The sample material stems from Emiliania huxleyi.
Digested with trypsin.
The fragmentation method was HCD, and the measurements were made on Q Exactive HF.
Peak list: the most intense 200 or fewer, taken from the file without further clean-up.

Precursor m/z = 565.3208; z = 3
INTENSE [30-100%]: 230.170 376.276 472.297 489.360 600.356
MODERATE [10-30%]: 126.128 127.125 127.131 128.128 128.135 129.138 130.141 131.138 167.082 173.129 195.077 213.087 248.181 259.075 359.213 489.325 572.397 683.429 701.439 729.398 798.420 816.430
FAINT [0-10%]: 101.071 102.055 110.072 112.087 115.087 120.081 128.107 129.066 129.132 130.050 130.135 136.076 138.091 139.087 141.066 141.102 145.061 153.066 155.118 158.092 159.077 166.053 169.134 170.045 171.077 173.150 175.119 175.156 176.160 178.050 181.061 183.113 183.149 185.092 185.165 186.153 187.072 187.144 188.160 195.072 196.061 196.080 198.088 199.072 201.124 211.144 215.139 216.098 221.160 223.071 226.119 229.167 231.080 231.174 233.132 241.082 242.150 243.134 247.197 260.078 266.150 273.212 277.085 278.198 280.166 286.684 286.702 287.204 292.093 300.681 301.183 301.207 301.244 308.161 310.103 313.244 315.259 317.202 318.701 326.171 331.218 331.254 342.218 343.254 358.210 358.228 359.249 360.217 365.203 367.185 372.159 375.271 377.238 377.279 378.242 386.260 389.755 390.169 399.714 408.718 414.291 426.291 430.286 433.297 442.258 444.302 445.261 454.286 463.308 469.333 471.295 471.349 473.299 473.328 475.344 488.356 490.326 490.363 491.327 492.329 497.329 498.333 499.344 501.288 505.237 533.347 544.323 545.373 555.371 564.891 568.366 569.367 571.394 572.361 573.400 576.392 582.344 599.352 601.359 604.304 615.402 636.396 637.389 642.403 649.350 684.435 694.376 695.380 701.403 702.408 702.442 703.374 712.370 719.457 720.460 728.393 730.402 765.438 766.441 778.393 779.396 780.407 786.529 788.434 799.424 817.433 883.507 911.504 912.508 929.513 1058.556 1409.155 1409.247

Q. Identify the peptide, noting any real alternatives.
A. [TMT6plex]-ELQESIEM[Oxidation]LK[TMT6plex]
Estimated probability: 99%
Also possible: n/a

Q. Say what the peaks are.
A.
376.276,y1 +K[TMT6plex]
489.360,y2 +L
636.396,y3 +M[Oxidation]
318.701,y3²⁺
765.438,y4 +E
359.213,b1 +[TMT6plex]-E
472.297,b2 +L
600.356,b3 +Q
729.398,b4 +E
816.430,b5 +S
929.513,b6 +I
1058.556,b7 +E
359.249,y1-NH3
471.349,y2-H2O
572.397,y3-CH4SO
286.702,y3-CH4SO²⁺
701.439,y4-CH4SO
454.286,b2-H2O
582.344,b3-H2O
712.370,b4-NH3
798.420,b5-H2O
911.504,b6-H2O
331.218,a1
444.302,a2
572.361,a3
701.403,a4
788.434,a5
173.129,internal SI-CO
183.113,internal SI-H2O
201.124,internal SI
215.139,internal IE-CO
242.150,internal LQ
243.134,internal IE
259.075,internal EM[Oxidation]-H2O
277.085,internal EM[Oxidation]
372.159,internal IEM[Oxidation]-H2O
390.169,internal IEM[Oxidation]
101.071,Q immonium
102.055,E immonium
230.170,tag ion
126.128,reporter
127.125,reporter
127.131,reporter
128.128,reporter
128.135,reporter
129.132,reporter
129.138,reporter
130.135,reporter
130.141,reporter
131.138,reporter
231.174,tag ion 13C
260.078,internal EM[Oxidation]-H2O 13C
287.204,y3-CH4SO²⁺ 13C
360.217,b1 13C
377.279,y1 13C
473.299,b2 13C
490.363,y2 13C
573.400,y3-CH4SO 13C
601.359,b3 13C
702.408,a4 13C
702.442,y4-CH4SO 13C
730.402,b4 13C
766.441,y4 13C
799.424,b5-H2O 13C
817.433,b5 13C
912.508,b6-H2O 13C

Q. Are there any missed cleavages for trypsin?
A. No, none.

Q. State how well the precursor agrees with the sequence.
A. The theoretical value, m/z 565.3197, yields a relative error of +1.9 ppm.

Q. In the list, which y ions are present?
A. y1, y2, y3 and y4.